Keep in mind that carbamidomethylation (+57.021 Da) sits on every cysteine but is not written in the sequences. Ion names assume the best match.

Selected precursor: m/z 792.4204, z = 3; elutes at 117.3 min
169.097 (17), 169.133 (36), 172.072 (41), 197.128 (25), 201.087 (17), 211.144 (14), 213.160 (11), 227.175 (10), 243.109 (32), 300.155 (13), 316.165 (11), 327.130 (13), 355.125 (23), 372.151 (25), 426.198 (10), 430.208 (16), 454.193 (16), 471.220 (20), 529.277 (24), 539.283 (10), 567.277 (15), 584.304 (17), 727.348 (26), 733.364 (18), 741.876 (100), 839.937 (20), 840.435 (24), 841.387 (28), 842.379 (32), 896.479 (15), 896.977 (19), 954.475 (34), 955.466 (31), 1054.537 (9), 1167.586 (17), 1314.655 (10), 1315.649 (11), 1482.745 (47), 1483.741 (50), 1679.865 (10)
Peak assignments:
- 727.348: y8
- 841.387: y9 +N
- 954.475: y10 +I
- 1167.586: y12 +NV
- 1314.655: y13 +F
- 1482.745: y15 +PA
- 741.876: y15 2+
- 839.937: y17 2+ +PV
- 896.479: y18 2+ +L
- 172.072: b2 +GN
- 243.109: b3 +A
- 372.151: b4 +E
- 471.220: b5 +V
- 584.304: b6 +I
- 733.364: y15-NH3 2+
- 355.125: b4-NH3
- 454.193: b5-NH3
- 567.277: b6-NH3
- 169.097: int. PA
- 169.133: int. PV-CO
- 197.128: int. PV
- 201.087: int. AE
- 211.144: int. LP
- 213.160: int. VI
- 227.175: int. IL
- 300.155: int. AEV
- 316.165: int. PAF
- 430.208: int. PAFN
- 529.277: int. PAFNV
- 840.435: y17 2+ M+1
- 896.977: y18 2+ M+1
- 1315.649: y13 M+1
- 1483.741: y15 M+1
Proposed peptide: GNAEVILPVPAFNVINGGSHAGNK
Confidence: 99%
Competing matches: nothing close
Modified residues: none | Theoretical neutral mass: 2374.2393 Da | Intensity explained: 87% | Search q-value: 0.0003 | Protein match: Alpha-enolase (ENO1, Q9XSJ4) | Protein positions: 139-162 | Organism: Bos taurus | Observed mass: 2374.239 Da | Peptide ends: one end was not made by the enzyme

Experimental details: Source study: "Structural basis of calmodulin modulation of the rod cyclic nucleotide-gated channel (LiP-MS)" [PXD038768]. The specimen is from Bos taurus. Limited proteolysis coupled to mass spectrometry (LiP-MS) was used to map structural changes in the rod cyclic nucleotide-gated channel when it binds calmodulin, directly in native bovine rod outer segment membranes. Membrane suspensions were incubated with increasing amounts of calmodulin (0-3 ug) and briefly digested with proteinase K (LiP), or mock-treated with water as trypsin-only controls, in quadruplicates. The sample: material: rod outer segment membranes. Proteolytic enzyme: trypsin. Fragment spectra were generated by HCD and measured on Orbitrap Exploris 480.